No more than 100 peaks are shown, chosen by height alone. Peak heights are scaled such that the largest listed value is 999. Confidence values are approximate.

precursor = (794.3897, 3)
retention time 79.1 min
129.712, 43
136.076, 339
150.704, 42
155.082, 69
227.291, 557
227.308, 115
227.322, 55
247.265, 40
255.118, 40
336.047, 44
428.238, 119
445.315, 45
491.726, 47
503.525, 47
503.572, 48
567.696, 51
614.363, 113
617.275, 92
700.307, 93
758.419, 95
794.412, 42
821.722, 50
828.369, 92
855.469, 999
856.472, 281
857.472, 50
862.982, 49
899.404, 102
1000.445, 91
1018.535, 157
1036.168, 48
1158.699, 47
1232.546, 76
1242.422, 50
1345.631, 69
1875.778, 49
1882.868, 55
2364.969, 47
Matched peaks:
614.363: y(6)
758.419: y(8)
855.469: y(9)
428.238: y(9)^2
1018.535: y(10)
700.307: b(6)
828.369: b(7)
899.404: b(8)
1000.445: b(9)
491.726: b(9)-H2O^2
1232.546: b(11)-H2O
1345.631: b(12)-H2O
155.082: internal PG
136.076: Imm-Y
856.472: y(9)+i
857.472: y(9)+2i
Rank 1: GHYNDLQATYSLYPGSPASALR
Posterior probability: 90%
Modifications: none | Error: +1.0 ppm | Matched intensity: 63% | Bond coverage: 8 of 21 | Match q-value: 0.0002 | Species: Arabidopsis thaliana | Observed mass: 2380.147 Da | Order not shown by the fragments: G1-L6, Y10-L12, G15-S16, P17-R22

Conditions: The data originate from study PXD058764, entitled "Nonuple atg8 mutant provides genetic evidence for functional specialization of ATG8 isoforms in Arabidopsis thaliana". Source species: Arabidopsis thaliana. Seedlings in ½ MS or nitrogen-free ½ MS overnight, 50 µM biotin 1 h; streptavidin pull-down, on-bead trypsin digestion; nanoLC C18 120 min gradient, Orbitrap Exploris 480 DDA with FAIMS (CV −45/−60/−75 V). Sample details: strain: Col-0; material: seedlings, 7-day-old; extract: streptavidin pull-down of biotinylated proteins, on-bead trypsin digest. Digestion of the proteins employed trypsin. MS instrument: Orbitrap Exploris 480 | fragmentation: HCD.